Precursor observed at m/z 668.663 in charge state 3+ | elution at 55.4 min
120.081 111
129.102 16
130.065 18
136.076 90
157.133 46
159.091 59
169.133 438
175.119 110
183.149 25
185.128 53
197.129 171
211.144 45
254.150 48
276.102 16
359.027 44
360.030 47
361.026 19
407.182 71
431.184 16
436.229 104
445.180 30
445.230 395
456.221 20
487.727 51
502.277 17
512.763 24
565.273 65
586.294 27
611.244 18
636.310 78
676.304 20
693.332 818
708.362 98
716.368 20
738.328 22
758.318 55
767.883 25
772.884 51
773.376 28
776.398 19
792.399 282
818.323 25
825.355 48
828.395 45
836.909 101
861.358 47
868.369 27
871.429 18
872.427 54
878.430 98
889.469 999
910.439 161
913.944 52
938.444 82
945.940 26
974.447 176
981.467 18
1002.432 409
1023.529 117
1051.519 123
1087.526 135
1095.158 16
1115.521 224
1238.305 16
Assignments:
175.119  y1
436.229  y3
565.273  y4
636.310  y5
693.332  y6
792.399  y7
445.230  y8²⁺
772.884  y13²⁺
836.909  y14²⁺
910.439  y15²⁺
945.940  y16²⁺
185.128  b2
611.244  b5
758.318  b6
1002.432  b8
1115.521  b9
676.304  y6-NH3
871.429  y8-H2O
872.427  y8-NH3
828.395  y14-NH3²⁺
878.430  y15-CH4SO²⁺
913.944  y16-CH4SO²⁺
825.355  b7-CH4SO
938.444  b8-CH4SO
1051.519  b9-CH4SO
157.133  a2
974.447  a8
1087.526  a9
169.133  int(PV-CO)
183.149  int(LP-CO)
197.129  int(PV)
211.144  int(LP)
254.150  int(PVG)
276.102  int(M(+15.99)Q)
120.081  immonium F
ID: LAM(+15.99)QEFMILPVGAENFR, carrying a sodium ion in place of a proton (+21.982 Da) at an undetermined site
Certainty: 90%
Protein: Alpha-enolase (ENO1, Q9XSJ4)

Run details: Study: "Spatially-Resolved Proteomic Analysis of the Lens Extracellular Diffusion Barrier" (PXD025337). The analysed material came from Bos taurus. Experimental condition: material: lens cortex (laser capture microdissected). Proteins were proteolysed with trypsin. For these measurements the instrument was Q Exactive Plus and fragmentation was done by HCD.